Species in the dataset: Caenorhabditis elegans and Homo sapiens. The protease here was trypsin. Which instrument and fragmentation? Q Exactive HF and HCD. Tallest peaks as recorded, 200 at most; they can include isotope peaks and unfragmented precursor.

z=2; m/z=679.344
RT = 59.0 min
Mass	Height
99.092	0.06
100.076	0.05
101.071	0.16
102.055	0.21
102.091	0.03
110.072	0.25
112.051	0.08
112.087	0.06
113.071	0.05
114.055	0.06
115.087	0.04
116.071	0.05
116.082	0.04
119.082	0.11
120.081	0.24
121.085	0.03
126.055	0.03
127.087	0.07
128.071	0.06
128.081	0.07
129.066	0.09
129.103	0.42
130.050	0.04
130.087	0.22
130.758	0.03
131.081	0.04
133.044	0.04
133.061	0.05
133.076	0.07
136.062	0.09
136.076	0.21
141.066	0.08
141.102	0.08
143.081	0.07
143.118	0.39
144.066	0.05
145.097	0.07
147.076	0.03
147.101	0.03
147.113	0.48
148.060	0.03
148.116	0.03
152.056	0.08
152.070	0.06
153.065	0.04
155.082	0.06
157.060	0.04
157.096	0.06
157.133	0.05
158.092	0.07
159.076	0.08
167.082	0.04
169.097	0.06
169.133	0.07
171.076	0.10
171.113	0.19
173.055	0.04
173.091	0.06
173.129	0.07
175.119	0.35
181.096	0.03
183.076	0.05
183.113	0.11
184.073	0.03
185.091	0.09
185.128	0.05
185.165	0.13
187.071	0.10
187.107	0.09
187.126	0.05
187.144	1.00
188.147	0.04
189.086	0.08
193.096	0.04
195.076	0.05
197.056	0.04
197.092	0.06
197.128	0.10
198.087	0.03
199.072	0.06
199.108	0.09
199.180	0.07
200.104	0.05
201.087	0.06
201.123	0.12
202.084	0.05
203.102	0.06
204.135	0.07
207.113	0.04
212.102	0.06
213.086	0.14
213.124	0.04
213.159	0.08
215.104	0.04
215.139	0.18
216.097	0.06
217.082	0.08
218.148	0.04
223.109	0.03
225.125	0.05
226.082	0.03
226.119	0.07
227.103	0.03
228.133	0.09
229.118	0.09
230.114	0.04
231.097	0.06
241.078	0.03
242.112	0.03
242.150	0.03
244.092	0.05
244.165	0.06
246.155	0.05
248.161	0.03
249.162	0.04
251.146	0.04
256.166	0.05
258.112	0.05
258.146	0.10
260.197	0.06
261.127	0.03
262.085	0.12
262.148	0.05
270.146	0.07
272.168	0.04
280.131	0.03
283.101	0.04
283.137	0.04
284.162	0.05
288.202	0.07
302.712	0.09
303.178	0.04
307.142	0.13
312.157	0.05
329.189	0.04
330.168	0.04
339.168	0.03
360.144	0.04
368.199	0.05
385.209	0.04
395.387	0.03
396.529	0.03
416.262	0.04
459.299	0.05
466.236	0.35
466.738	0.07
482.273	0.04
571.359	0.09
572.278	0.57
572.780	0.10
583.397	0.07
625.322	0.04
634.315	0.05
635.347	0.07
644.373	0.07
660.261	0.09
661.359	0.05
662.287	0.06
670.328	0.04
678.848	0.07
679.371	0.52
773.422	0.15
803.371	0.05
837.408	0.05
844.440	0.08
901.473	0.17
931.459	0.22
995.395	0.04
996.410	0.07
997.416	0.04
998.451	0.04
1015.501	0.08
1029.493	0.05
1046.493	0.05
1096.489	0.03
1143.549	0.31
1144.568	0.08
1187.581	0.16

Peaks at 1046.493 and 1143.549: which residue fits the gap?
Taking the difference yields 97.056, in agreement with proline (P), residue mass 97.053.

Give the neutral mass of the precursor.
1356.673 Da, i.e. (m/z − 1.00728) × 2.

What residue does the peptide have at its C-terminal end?
Lysine [K].

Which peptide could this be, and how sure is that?
TIPDIRPEEC[+57.0215]K
Match confidence: good, 95%

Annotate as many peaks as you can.
a_2 at 187.14, y_9 2+ at 572.28, y_1 at 147.11, y_1-H2O at 129.10, y_7 2+ at 466.24, y_9 at 1143.55, y_1-NH3 at 130.09, y_7 at 931.46, immonium E at 102.06, b_2 at 215.14, y_2 at 307.14, y_9 2+ iso1 at 572.78, b_2-H2O at 197.13, y_7 2+ iso1 at 466.74, y_5 at 662.29, immonium R-NH3 at 112.09, y_8 at 1046.49, a_2 iso1 at 188.15, int(PDIR) at 482.27, precursor-H2O 2+ at 670.33, immonium C(cam) at 133.04, y_1 iso1 at 148.12

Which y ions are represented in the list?
y1, y2, y5, y7, y8 and y9.

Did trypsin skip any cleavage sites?
Count: 0.

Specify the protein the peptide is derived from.
Probable N-acetylgalactosaminyltransferase 7 (gly-7, O61397, Caenorhabditis elegans), residues 137 to 147.